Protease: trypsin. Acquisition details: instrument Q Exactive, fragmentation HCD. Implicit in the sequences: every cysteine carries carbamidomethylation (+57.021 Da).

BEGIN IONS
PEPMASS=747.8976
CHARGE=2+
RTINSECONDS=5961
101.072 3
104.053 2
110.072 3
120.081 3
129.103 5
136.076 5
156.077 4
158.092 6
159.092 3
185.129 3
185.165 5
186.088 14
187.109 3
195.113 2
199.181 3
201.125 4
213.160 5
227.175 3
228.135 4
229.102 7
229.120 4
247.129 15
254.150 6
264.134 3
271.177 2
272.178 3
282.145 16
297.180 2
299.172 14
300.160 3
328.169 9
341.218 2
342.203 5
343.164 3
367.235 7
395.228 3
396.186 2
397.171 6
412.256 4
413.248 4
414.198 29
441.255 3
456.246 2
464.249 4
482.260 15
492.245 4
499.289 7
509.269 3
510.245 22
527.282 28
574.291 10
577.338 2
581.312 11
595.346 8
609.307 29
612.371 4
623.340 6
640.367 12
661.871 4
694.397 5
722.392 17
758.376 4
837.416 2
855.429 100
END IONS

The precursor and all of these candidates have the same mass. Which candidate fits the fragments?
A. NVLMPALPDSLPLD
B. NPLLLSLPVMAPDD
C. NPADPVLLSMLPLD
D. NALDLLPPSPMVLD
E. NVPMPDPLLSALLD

D fits best. b and y ions matched: 1 for A, 0 for B, 1 for C, 9 for D and 1 for E.

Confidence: 99%
Peak identities:
104.05 immonium M
158.09 a2
185.13 int. AL
185.17 int. VL-CO
186.09 b2
195.11 int. PP
199.18 int. LL-CO
213.16 int. VL
227.18 int. LL
229.10 int. PM
229.12 y2-H2O
247.13 y2
271.18 a3
282.15 b3-NH3
299.17 b3
328.17 int. PMV
342.20 int. LDL
395.23 int. LPPS
396.19 b4-H2O
397.17 b4-NH3
414.20 b4
441.26 int. PMVL
499.29 a5
509.27 b5-H2O
527.28 b5
574.29 y5
609.31 int. PPSPMV
612.37 a6
623.34 b6-NH3
640.37 b6
758.38 y7
837.42 y8-H2O
855.43 y8